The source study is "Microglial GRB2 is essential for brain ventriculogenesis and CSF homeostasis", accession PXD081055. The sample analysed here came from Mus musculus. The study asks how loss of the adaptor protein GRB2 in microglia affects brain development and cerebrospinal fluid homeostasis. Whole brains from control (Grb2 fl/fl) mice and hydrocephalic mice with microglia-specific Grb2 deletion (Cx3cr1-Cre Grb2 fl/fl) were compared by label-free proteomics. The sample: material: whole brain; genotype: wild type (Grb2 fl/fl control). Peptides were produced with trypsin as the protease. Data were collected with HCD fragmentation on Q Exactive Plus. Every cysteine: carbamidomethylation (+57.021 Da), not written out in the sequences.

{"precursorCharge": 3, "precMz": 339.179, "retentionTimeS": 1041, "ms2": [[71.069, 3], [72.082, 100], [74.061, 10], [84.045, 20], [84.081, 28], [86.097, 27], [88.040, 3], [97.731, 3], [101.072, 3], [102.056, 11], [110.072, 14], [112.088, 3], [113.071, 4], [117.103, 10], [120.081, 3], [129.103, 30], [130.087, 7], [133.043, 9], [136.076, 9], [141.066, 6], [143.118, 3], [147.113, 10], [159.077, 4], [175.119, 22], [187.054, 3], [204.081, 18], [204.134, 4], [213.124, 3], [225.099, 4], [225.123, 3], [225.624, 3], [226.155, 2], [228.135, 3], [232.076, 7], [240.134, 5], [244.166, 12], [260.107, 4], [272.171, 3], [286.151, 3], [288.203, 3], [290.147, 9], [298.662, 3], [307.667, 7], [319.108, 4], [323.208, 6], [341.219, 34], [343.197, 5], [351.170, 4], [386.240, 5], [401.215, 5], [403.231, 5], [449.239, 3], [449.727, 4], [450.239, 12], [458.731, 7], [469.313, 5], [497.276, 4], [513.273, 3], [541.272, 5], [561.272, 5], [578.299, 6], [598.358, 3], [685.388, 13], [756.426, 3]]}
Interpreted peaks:
y_1+: 147.113
y_1++: 74.061
y_2+: 244.166
y_3+: 341.219
y_4+: 469.313
y_5+: 598.358
y_6+: 685.388
y_6++: 343.197
y_7+: 756.426
y_8++: 458.731
b_2+: 260.107
y_1-H2O+: 129.103
y_1-NH3+: 130.087
y_2-H2O+: 226.155
y_3-H2O+: 323.208
y_8-H2O++: 449.727
int. CAS: 319.108
immonium V: 72.082
immonium E-H2O: 84.045
immonium K-NH3: 84.081
immonium E: 102.056
immonium C(cam): 133.043
Sequences that fit:
* VCASEKPPK [very high, 99%]
Modified residues: only the fixed ones
Monoisotopic mass: 1014.5168 Da
Explained intensity: 56%
Bonds covered: 8 of 8
Source protein: Ubiquitin carboxyl-terminal hydrolase 5 (Usp5, P56399)
Order not shown by the fragments: none